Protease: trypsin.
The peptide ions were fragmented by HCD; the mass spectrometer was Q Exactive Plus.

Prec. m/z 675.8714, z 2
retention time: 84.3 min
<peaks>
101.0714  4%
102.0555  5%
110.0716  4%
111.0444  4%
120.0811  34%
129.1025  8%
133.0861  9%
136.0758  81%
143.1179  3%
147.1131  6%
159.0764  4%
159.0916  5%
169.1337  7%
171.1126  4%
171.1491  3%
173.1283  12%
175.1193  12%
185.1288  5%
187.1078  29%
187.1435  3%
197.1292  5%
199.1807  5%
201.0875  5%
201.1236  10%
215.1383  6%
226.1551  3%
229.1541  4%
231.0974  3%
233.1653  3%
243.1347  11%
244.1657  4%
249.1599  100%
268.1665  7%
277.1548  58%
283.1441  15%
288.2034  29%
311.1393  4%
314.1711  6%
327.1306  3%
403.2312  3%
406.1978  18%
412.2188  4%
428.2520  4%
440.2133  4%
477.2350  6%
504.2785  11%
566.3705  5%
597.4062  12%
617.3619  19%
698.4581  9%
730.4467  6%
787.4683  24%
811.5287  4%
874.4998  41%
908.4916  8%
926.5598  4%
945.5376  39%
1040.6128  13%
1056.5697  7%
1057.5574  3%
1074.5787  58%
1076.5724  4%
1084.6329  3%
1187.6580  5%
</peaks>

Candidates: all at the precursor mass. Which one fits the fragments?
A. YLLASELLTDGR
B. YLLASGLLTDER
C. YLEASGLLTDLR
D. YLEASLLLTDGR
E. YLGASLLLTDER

Best fit: C
Number of matched b and y ions: 4 for A, 4 for B, 14 for C, 9 for D and 4 for E.

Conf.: 90%
Peaks accounted for: y1 +R at 175.1193; y2 +L at 288.2034; y3 +D at 403.2312; y4 +T at 504.2785; y5 +L at 617.3619; y6 +L at 730.4467; y7 +G at 787.4683; y8 +S at 874.4998; y9 +A at 945.5376; y10 +E at 1074.5787; y11 +L at 1187.6580; b2 +YL at 277.1548; b3 +E at 406.1978; b4 +A at 477.2350; y10-H2O at 1056.5697; y10-NH3 at 1057.5574; a2 at 249.1599; int(GL-CO) at 143.1179; int(AS) at 159.0764; int(GL) at 171.1126; int(LT-CO) at 187.1435; int(LT-H2O) at 197.1292; int(EA) at 201.0875; int(LT) at 215.1383; int(LE) at 243.1347; int(LEA) at 314.1711; immonium E at 102.0555; immonium Y at 136.0758